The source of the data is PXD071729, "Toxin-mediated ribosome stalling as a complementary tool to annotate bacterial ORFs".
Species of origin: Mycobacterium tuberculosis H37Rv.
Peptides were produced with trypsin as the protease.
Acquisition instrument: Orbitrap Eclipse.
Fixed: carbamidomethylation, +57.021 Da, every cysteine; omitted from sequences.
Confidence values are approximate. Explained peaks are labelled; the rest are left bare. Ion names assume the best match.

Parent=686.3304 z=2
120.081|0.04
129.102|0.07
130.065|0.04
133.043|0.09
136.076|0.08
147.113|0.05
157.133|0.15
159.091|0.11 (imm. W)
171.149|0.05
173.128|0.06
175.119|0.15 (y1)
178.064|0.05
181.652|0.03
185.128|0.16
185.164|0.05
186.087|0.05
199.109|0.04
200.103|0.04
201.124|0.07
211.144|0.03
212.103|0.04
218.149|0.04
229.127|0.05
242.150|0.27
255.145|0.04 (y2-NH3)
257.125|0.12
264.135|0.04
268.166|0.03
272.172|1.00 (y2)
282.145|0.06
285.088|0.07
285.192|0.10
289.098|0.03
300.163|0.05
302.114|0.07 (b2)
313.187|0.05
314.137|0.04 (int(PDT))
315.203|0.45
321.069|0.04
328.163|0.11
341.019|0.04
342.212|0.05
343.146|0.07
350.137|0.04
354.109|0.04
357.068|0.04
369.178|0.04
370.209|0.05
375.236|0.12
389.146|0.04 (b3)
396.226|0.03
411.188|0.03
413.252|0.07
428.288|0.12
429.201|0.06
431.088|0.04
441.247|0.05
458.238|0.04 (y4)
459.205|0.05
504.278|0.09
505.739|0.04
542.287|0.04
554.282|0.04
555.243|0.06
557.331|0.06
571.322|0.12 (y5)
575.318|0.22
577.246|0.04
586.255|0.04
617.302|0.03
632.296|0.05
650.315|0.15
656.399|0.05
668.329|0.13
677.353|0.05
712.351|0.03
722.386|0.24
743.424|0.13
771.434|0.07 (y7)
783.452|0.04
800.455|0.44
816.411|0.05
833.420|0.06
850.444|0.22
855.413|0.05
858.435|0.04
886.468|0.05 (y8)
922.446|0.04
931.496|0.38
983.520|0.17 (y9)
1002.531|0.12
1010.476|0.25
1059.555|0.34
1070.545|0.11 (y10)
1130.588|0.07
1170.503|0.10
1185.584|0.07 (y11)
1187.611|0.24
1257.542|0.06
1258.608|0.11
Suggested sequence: WDSPDTVIADPR (99%)
Formula: C60H90N16O21
Theoretical neutral mass: 1370.6466 Da
Matched intensity: 21%
Bonds covered: 9 of 11
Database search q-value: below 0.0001
Taxon: Mycobacterium tuberculosis
Measured neutral mass: 1370.646 Da
Order taken from the database: T6-V7, A9-D10
Likely interfering peptide: IAGAGAMGSVELPAK, charge 2, m/z 686.37; its peaks: y1 147.11, b2 185.13, y2 218.15, b3 242.15, b4 313.19, y3 315.20, b5 370.21, y4 428.29, b6 441.25, y5 557.33, y6 656.40, y8 800.46, y9 931.50, y10 1002.53, y11 1059.56, y12 1130.59, y13 1187.61